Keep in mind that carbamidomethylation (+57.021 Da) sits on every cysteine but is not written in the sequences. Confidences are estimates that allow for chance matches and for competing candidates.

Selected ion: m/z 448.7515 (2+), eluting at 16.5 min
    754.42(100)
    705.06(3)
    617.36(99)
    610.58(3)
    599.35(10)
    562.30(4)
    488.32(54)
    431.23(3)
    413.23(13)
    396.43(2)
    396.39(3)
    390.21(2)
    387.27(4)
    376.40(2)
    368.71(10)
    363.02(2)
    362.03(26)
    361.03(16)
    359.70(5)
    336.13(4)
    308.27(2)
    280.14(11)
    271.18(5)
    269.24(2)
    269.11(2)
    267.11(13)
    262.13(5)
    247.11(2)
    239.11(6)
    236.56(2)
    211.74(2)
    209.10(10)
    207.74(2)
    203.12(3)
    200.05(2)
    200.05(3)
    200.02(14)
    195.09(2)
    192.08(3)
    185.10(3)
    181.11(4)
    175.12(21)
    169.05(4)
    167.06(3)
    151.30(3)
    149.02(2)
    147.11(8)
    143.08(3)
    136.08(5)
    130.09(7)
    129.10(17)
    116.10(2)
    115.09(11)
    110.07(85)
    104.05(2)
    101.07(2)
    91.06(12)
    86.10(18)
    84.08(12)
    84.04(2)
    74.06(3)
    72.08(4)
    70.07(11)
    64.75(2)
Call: AAHETVIR (prob. 99%)
Modified residues: none | Formula: C38H65N13O12 | Calculated mass: 895.4876 Da | Precursor mass error: +1.0 ppm | Intensity explained: 70% | Backbone bonds with an ion: 6 of 7 | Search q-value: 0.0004 | Source protein: Beta-glucuronidase (uidA, A0AAE6IRN6) | Observed mass: 895.488 Da
Explained peaks: 72.08 (V immonium), 74.06 (T immonium), 84.04 (E-H2O immonium), 86.10 (L/I immonium), 110.07 (H immonium), 115.09 (a2), 143.08 (b2), 175.12 (y1), 181.11 (internal AH-CO), 209.10 (internal AH), 239.11 (internal HE-CO), 262.13 (b3-H2O), 267.11 (internal HE), 271.18 (y2-NH3), 280.14 (b3), 368.71 (y6-H2O 2+), 387.27 (y3), 413.23 (y7 2+), 488.32 (y4), 599.35 (y5-H2O), 617.36 (y5), 754.42 (y6)

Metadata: Peptides were generated by digestion with trypsin. Source instrument: Q Exactive.